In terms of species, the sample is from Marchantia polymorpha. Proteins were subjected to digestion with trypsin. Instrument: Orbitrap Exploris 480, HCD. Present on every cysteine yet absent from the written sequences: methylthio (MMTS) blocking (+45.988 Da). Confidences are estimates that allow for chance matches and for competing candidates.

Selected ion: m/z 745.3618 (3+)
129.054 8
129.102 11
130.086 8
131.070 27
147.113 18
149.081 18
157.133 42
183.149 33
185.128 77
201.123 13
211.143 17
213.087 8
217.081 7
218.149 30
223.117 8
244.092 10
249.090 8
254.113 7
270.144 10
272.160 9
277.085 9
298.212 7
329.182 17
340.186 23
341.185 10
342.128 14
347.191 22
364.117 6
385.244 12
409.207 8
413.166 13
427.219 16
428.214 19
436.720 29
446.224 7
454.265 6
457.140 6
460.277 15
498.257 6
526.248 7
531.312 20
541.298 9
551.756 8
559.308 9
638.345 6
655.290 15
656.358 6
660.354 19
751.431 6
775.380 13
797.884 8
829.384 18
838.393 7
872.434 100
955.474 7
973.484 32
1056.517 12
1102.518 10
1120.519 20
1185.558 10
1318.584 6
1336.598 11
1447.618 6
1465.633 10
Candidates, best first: {"IAISSSPIESEM(+15.99)TPDEALEAK": 0.99}
Modified residues: oxidation on M12 | Precursor mass error: -1.6 ppm | Cleavages seen: 17 of 20 | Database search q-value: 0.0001 | Protein match: Uncharacterized protein (AXG93_2381s1380, A0A176VQ56) | Organism: Marchantia polymorpha | Precursor neutral mass: 2233.064 Da | Residues whose order the peaks leave open: I1-A2, S10-E11
Annotated peaks: 872.434 (y8), 185.128 (b2), 157.133 (a2), 183.149 (internal-PI-CO), 973.484 (y9), 218.149 (y2), 436.720 (y8^2+), 340.186 (internal-PIE), 347.191 (y3), 531.312 (y5), 1120.519 (y10), 660.354 (y6), 147.113 (y1), 829.384 (y15-H2O^2+), 211.143 (internal-PI), 329.182 (y3-H2O), 427.219 (internal-SPIE), 460.277 (y4), 655.290 (internal-PDEALE), 342.128 (internal-PDE), 775.380 (y7), 201.123 (y2-NH3), 413.166 (internal-PDEA), 1056.517 (y10-CH4SO), 385.244 (b4), 1336.598 (y12), 129.102 (y1-H2O), 1465.633 (y13), 1185.558 (y11-CH4SO), 272.160 (internal-AIS), 559.308 (b6), 277.085 (internal-EM(+15.99)), 541.298 (b6-H2O), 551.756 (y10-H2O^2+), 130.086 (y1-NH3), 213.087 (internal-PD), 249.090 (internal-M(+15.99)T), 217.081 (internal-ES), 955.474 (y9-H2O), 838.393 (y15^2+), 298.212 (b3), 526.248 (internal-PDEAL), 1447.618 (y13-H2O), 454.265 (b5-H2O), 1318.584 (y12-H2O), 364.117 (internal-SEM(+15.99)), 656.358 (b7), 638.345 (b7-H2O), 751.431 (b8-H2O)